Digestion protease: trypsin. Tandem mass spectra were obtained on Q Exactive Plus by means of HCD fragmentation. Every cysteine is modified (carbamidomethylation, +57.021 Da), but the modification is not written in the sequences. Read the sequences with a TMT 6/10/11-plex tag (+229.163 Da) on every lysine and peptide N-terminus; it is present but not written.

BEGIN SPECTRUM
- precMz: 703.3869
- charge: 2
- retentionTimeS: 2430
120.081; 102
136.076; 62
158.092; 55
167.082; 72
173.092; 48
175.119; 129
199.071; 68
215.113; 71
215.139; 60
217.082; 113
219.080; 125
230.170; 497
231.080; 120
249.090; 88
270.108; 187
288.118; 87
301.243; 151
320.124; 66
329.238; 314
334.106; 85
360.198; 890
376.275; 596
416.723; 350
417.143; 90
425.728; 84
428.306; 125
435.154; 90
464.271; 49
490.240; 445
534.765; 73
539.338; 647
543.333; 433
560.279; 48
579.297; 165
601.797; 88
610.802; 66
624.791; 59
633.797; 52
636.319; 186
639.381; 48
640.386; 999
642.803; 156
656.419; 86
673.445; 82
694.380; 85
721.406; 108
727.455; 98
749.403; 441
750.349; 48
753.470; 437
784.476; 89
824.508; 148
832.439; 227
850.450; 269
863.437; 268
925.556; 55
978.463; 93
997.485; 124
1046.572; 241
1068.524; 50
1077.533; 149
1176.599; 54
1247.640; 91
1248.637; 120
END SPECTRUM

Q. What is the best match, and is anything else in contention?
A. {"VVDLAGFDGAGR": "99%"}

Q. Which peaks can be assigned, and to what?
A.
m/z 175.119: y1
m/z 360.198: y4
m/z 750.349: y8
m/z 863.437: y9
m/z 978.463: y10
m/z 1077.533: y11
m/z 329.238: b1
m/z 428.306: b2
m/z 543.333: b3
m/z 656.419: b4
m/z 727.455: b5
m/z 784.476: b6
m/z 1046.572: b8
m/z 158.092: y1-17
m/z 215.113: y2-17
m/z 301.243: a1
m/z 694.380: prec-18^2
m/z 320.124: int(GFD)
m/z 120.081: immonium F
m/z 230.170: tag ion

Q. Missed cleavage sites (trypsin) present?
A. Missed sites: 0.

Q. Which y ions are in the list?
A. y1, y4, y8, y9, y10 and y11.

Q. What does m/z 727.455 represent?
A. The signal at m/z 727.455 is annotated b5: the first 5 residues (VVDLA), charge 1+.